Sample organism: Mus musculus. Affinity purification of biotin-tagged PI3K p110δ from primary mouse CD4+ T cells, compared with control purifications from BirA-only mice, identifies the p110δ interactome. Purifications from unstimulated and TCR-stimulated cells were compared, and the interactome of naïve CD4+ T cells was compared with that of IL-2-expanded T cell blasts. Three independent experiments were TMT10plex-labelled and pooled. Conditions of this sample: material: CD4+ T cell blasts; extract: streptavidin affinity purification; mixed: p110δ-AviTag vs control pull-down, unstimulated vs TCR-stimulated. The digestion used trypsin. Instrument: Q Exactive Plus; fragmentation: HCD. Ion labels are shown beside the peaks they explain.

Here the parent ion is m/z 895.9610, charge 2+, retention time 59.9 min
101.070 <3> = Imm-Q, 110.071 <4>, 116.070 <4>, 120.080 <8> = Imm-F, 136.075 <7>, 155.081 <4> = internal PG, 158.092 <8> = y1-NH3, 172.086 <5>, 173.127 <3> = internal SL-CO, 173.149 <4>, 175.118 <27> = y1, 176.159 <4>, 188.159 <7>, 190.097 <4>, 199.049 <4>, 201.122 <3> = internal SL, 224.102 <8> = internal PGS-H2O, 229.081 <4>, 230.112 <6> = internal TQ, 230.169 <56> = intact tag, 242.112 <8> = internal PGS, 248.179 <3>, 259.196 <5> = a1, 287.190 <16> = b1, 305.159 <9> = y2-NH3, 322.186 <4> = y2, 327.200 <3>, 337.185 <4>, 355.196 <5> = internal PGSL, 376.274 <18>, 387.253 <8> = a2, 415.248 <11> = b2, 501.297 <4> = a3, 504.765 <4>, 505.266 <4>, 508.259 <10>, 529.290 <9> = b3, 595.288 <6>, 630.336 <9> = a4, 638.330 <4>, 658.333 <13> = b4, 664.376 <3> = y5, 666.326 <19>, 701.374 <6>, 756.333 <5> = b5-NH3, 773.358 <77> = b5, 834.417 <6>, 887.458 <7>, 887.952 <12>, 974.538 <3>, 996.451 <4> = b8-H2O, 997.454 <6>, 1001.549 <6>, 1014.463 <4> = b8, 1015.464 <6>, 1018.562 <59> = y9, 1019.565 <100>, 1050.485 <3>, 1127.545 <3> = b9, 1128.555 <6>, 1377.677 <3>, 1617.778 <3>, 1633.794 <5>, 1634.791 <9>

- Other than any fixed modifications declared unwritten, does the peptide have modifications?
  Yes. What should be reported: a TMT 6/10/11-plex tag on the N-terminus.

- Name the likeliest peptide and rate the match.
  (+229.16)-GQNEDPGSLLTQFR (prob. 99%)